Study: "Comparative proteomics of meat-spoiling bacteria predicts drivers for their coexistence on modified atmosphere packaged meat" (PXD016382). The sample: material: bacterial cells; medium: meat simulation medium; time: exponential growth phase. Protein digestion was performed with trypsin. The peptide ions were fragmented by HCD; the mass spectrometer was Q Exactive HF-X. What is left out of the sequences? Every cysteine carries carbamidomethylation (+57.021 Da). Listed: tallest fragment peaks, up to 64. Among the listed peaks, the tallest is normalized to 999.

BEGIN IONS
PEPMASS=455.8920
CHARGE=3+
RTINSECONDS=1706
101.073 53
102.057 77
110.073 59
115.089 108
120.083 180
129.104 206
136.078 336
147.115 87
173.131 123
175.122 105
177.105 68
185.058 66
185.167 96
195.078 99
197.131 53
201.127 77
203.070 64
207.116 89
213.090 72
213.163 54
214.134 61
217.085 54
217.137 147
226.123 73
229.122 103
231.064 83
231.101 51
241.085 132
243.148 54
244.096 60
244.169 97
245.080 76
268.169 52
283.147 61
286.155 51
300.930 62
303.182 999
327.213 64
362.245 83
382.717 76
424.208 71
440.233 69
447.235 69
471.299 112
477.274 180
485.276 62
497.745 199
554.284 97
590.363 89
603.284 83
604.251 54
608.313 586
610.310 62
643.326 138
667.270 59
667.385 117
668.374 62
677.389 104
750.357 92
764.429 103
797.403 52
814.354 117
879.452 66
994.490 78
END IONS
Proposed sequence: EEIDDSSIDSKK [secure]
Theoretical neutral mass: 1364.6307 Da
Intensity explained: 23%
Bonds covered: 9 of 11
Protein: DUF2197 domain-containing protein (CNY62_02300, A0A291KDZ4)
Organism: Brochothrix thermosphacta
Peak labels: 147.115 is y1, 362.245 is y3, 477.274 is y4, 590.363 is y5, 677.389 is y6, 764.429 is y7, 382.717 is y7^2, 879.452 is y8, 440.233 is y8^2, 994.490 is y9, 497.745 is y9^2, 554.284 is y10^2, 129.104 is y1-18, 241.085 is b2-18, 102.057 is a1, 231.101 is a2